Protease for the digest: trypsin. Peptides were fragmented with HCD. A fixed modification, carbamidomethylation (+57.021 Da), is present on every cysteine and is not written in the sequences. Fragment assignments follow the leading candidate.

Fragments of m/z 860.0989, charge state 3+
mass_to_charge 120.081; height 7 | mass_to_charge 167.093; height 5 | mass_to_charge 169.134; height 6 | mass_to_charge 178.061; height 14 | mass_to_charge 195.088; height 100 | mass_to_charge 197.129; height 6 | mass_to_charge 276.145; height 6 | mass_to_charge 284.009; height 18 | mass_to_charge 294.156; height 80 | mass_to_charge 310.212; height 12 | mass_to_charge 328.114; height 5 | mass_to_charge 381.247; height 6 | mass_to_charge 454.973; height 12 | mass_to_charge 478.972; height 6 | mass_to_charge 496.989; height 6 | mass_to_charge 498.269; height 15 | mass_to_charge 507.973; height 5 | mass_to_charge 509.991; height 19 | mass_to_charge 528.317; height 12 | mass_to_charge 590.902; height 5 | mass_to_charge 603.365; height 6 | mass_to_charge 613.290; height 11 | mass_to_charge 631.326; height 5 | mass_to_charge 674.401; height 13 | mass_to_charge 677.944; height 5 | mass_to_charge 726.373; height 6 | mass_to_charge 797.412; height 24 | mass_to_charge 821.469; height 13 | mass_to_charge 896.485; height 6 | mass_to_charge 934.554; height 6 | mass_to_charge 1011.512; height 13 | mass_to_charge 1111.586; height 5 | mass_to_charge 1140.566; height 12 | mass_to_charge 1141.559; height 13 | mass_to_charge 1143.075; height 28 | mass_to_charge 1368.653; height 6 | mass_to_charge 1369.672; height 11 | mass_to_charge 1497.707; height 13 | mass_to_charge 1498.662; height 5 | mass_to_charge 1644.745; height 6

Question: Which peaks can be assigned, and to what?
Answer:
120.081  imm. F
167.093  a2
169.134  int. VP-CO
195.088  b2
197.129  int. VP
276.145  b3-H2O
294.156  b3
310.212  int. PVL
381.247  int. PVLA
498.269  y4
528.317  int. PVLAF
603.365  b6
613.290  y5
674.401  b7
726.373  y6
797.412  y7
821.469  b8
896.485  y8
934.554  b9
1011.512  y9
1140.566  y10
1143.075  y20^2+
1368.653  y12
1497.707  y13
1644.745  y14

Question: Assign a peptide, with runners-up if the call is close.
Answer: GHVPVLAFIM[+15.9949]EDLEDVALDHVDK [almost certain, 99%]

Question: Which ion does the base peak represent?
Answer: m/z 195.088 is identified as b2, representing the first 2 residues (GH), charge 1+.

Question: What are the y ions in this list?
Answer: y4, y5, y6, y7, y8, y9, y10, y12, y13, y14 and y20.

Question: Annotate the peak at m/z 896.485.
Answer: At m/z 896.485: y8, corresponding to the last 8 residues (VALDHVDK), charge 1+.

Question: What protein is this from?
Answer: Ankyrin repeat and death domain-containing protein 1A (ANKDD1A, Q495B1), residues 135 to 157.